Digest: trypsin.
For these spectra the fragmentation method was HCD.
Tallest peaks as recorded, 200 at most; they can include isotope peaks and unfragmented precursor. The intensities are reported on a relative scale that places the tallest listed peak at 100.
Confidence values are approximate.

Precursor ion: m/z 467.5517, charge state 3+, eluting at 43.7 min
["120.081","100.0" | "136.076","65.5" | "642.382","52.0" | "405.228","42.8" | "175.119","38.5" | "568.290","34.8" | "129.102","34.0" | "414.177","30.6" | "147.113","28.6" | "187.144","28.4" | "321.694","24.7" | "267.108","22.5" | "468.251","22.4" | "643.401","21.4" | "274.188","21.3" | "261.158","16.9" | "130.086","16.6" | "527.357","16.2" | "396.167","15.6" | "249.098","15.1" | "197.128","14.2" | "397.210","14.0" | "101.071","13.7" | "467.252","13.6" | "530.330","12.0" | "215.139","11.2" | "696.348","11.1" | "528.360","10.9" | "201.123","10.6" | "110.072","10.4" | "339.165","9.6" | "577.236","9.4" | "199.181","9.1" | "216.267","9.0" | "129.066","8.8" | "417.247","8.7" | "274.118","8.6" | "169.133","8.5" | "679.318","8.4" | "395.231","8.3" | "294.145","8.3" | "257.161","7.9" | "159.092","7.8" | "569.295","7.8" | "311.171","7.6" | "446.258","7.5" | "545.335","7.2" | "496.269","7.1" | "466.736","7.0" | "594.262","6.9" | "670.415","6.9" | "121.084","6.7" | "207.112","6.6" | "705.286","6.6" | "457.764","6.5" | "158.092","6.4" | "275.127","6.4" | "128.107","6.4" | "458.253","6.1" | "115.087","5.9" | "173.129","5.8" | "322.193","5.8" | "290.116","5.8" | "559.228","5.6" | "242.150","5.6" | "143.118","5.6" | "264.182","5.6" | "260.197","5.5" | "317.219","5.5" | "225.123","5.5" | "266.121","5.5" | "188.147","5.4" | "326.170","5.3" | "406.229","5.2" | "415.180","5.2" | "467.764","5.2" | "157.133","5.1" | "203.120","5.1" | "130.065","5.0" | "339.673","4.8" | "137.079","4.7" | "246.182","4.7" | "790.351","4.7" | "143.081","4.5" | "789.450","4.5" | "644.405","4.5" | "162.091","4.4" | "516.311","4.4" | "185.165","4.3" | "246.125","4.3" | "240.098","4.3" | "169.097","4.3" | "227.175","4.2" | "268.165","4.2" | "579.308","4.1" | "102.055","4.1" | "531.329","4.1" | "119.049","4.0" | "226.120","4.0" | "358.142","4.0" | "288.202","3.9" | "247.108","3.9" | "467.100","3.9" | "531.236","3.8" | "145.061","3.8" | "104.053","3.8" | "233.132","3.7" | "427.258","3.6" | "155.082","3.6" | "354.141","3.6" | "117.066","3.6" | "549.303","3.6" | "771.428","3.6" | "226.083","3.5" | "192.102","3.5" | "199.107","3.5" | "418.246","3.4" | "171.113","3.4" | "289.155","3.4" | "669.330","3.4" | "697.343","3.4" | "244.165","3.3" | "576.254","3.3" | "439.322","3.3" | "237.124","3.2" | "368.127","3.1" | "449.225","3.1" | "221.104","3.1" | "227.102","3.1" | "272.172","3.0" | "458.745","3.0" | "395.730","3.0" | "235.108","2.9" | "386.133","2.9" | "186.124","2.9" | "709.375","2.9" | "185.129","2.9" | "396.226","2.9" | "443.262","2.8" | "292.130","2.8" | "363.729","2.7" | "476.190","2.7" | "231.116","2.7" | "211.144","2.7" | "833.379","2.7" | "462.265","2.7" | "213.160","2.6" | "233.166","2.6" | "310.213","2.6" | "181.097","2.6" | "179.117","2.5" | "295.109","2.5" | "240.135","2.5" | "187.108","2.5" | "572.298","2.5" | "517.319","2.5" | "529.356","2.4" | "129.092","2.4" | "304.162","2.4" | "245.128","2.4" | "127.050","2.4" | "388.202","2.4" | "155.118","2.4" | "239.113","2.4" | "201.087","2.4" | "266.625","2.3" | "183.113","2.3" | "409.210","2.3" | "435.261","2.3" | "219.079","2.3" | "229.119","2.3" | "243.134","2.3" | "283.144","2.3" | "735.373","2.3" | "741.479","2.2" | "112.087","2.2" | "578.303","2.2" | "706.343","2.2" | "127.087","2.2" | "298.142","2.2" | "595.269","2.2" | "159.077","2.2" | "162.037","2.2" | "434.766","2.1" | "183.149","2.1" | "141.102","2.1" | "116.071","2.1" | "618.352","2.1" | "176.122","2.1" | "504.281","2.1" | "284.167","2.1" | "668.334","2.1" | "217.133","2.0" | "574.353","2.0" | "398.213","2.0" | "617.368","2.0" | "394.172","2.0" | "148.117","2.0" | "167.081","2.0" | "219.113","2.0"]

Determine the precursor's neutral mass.
1399.633 Da, the result of (m/z minus 1.00728) times 3.

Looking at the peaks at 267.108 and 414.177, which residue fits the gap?
Gap 147.069: phenylalanine (F), residue mass 147.068.

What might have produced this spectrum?
EHFYQQYMVR
Confidence in the match: firm, 99%

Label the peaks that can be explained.
imm. F 120.08
imm. Y 136.08
y3 405.23
y1 175.12
y4 568.29
b3 414.18
b2 267.11
y2 274.19
b3-H2O 396.17
b2-H2O 249.10
imm. Q 101.07
y5 696.35
imm. H 110.07
b4 577.24
y5-NH3 679.32
y2-NH3 257.16
y4 M+1 569.30
imm. F M+1 121.08
y1-NH3 158.09
b4-H2O 559.23
y3 M+1 406.23
b3 M+1 415.18
y3^2+ 203.12
imm. Y M+1 137.08
a1 102.06
imm. M 104.05
internal HFYQ 576.25
internal YQ 292.13
internal MV 231.12
internal YM 295.11
y3-NH3 388.20
a2 239.11
imm. R-NH3 112.09
y1 M+1 176.12

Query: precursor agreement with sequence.
Error -0.7 ppm vs. calculated m/z 467.5520.

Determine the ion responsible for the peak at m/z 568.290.
The signal at m/z 568.290 corresponds to y4, namely the last 4 residues (YMVR), charge 1+.

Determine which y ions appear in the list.
y1, y2, y3, y4 and y5.

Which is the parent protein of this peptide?
Phenylalanine--tRNA ligase, mitochondrial (Fars2, Q99M01), residues 95 to 104.